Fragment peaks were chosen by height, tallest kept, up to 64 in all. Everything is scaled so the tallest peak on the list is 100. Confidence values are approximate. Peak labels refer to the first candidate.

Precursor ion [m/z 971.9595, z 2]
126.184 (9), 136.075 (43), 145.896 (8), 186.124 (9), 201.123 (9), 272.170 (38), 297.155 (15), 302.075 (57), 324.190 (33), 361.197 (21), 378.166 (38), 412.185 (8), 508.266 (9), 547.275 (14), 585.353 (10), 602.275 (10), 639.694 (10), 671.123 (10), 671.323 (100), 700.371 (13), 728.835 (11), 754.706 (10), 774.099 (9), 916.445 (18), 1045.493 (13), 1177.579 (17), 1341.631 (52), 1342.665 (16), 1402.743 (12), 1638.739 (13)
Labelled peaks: 272.170 = y2 +PR | 585.353 = y5 +ANK | 700.371 = y6 +D | 916.445 = y8 +TD | 1045.493 = y9 +E | 1341.631 = y12 +PAQ | 671.323 = y12 2+ | 728.835 = y13 2+ +D | 324.190 = b3 +[Gln->pyro-Glu]-QIV | 602.275 = b5 +YD | 297.155 = int(PAQ) | 378.166 = int(VYD) | 136.075 = Imm-Y
Match: [Gln->pyro-Glu]-QIVYDPAQETDDANKPR (0.99)
Molecular formula: C83H127N23O31 | Error: -1.2 ppm | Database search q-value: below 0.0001 | Taxon: Liquorilactobacillus hordei | Order taken from the database: Q1-V3, P6-Q8, T10-D11, A13-K15, P16-R17

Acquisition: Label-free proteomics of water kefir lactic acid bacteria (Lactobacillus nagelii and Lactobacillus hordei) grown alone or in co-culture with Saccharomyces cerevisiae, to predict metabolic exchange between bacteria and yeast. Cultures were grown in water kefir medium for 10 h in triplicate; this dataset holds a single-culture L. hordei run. Recorded for this sample: organism: Liquorilactobacillus hordei; strain: TMW 1.1822; material: whole culture cells; treatment: none (single culture); time: 10 hour; medium: water kefir medium. Proteolytic enzyme: trypsin. Fragmentation: HCD; instrument: Q Exactive HF.